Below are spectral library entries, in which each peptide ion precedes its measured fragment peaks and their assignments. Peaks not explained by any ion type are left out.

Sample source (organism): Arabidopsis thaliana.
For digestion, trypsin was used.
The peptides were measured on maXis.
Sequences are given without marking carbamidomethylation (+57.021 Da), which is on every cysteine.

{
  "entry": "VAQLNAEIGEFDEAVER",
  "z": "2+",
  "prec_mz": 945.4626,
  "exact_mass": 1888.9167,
  "Mz": [299.172, 412.255, 474.265, 526.301, 580.309, 597.336, 709.352, 726.378, 796.374, 822.439, 839.457, 1051.464, 1164.556, 1172.599, 1293.597, 1364.631, 1365.644, 1478.673, 1591.742],
  "y": [28, 24, 18, 18, 24, 48, 37, 41, 22, 29, 35, 100, 60, 19, 33, 22, 26, 54, 26],
  "ann": ["b(3)", "b(4)", "y(4)", "b(5)", "b(6)-NH3", "b(6)", "b(7)-NH3", "b(7)", "y(14)++", "b(8)-NH3", "b(8)", "y(9)", "y(10)", "b(11)", "y(11)", "y(12)", "y(12) isotope", "y(13)", "y(14)"]
}
Certainty: near certain, 99%

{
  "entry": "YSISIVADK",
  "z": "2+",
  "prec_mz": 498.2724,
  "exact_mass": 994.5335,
  "Mz": [223.107, 251.102, 262.141, 270.142, 286.139, 288.154, 333.176, 371.230, 432.244, 545.327, 632.367, 832.473],
  "y": [17, 25, 44, 26, 36, 26, 100, 21, 51, 26, 15, 96],
  "ann": ["a(2)", "b(2)", "y(2)", "SIS-H2O internal", "VAD internal", "SIS internal", "y(3)", "SIVA internal", "y(4)", "y(5)", "y(6)", "y(8)"]
}
Certainty: near certain, 99%